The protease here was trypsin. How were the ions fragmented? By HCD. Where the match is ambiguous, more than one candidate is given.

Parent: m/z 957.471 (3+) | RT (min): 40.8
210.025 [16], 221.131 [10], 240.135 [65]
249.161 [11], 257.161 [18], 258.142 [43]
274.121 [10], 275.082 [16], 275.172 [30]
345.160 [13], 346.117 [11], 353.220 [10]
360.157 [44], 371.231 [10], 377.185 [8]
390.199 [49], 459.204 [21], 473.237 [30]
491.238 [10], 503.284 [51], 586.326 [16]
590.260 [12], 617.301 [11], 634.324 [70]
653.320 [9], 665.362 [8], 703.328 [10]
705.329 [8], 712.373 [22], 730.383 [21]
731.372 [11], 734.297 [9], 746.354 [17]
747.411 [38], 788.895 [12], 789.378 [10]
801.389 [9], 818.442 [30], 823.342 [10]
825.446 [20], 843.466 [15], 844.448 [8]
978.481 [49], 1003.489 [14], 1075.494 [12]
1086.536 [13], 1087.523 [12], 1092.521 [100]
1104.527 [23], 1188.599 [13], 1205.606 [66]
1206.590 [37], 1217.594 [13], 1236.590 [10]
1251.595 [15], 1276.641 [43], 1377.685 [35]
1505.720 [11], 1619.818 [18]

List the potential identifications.
EKPDFILC[Carbamidomethyl]TFGGQTALNC[Carbamidomethyl]ALMLDQK (confidence 99%)

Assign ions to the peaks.
240.135: b2-H2O | 257.161: y2-H2O | 258.142: b2 | 274.121: int. LC[Carbamidomethyl] | 275.082: int. NC[Carbamidomethyl] | 275.172: y2 | 345.160: int. C[Carbamidomethyl]AL | 346.117: int. NC[Carbamidomethyl]A | 360.157: int. PDF | 390.199: y3 | 459.204: int. ALNC[Carbamidomethyl] | 473.237: int. PDFI | 503.284: y4 | 586.326: int. PDFIL | 617.301: b5 | 634.324: y5 | 712.373: b6-H2O | 730.383: b6 | 746.354: int. PDFILC[Carbamidomethyl] | 747.411: y6 | 789.378: b14-NH3^2 | 801.389: y15-H2O^2 | 818.442: y7 | 825.446: b7-H2O | 843.466: b7 | 978.481: y8 | 1003.489: b8 | 1075.494: y9-NH3 | 1086.536: b9-H2O | 1087.523: b9-NH3 | 1092.521: y9 | 1104.527: b9 | 1188.599: y10-NH3 | 1205.606: y10 | 1251.595: b10 | 1276.641: y11 | 1377.685: y12 | 1505.720: y13 | 1619.818: y15

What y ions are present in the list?
y2, y3, y4, y5, y6, y7, y8, y9, y10, y11, y12, y13 and y15.

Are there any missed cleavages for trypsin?
There are none.

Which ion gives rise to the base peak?
The signal at m/z 1092.521 corresponds to y9, namely the last 9 residues (NCALMLDQK), charge 1+.

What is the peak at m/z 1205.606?
The peak at m/z 1205.606 is y10: the last 10 residues (LNCALMLDQK), charge 1+.